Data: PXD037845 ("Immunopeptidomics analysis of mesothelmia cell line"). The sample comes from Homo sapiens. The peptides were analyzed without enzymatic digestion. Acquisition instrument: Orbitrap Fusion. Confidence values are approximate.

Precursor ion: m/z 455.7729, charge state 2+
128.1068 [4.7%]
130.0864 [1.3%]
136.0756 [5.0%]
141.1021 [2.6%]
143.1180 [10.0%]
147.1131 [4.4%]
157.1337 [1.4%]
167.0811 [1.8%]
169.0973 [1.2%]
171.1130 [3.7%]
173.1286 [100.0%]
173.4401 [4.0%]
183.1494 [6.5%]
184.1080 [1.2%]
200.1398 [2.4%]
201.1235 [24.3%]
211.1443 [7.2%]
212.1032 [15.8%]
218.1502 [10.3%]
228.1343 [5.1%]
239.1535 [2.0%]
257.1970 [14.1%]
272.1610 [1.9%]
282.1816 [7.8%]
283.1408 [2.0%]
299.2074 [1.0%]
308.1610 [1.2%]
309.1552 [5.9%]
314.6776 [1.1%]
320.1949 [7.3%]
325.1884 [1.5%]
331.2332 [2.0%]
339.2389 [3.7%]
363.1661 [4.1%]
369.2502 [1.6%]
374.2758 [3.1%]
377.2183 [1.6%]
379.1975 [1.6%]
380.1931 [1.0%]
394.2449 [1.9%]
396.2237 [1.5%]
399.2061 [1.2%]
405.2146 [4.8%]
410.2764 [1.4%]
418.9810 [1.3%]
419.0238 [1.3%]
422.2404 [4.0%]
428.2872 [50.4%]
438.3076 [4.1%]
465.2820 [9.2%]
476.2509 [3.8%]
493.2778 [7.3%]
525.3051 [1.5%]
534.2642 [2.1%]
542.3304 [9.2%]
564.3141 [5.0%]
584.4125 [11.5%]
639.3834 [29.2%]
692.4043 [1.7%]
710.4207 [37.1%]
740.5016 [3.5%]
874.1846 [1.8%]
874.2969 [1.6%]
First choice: SIAPNPLAK
Posterior probability: 0.99
Modified residues: none
Formula: C41H71N11O12
Precursor error: +3.2 ppm
Bonds covered: 7 of 8
Measured neutral mass: 909.531 Da
Explained peaks: 147.1131 y1, 218.1502 y2, 331.2332 y3, 428.2872 y4, 542.3304 y5, 639.3834 y6, 320.1949 y6^2, 710.4207 y7, 201.1235 b2, 272.1610 b3, 130.0864 y1-NH3, 200.1398 y2-H2O, 410.2764 y4-H2O, 525.3051 y5-NH3, 173.1286 a2, 141.1021 internal AP-CO, 169.0973 internal AP, 183.1494 internal PL-CO, 184.1080 internal PN-CO, 211.1443 internal PL, 212.1032 internal PN, 282.1816 internal IAP, 283.1408 internal APN, 309.1552 internal PNP, 325.1884 internal NPL, 380.1931 internal APNP, 396.2237 internal IAPN, 422.2404 internal PNPL, 493.2778 internal PNPLA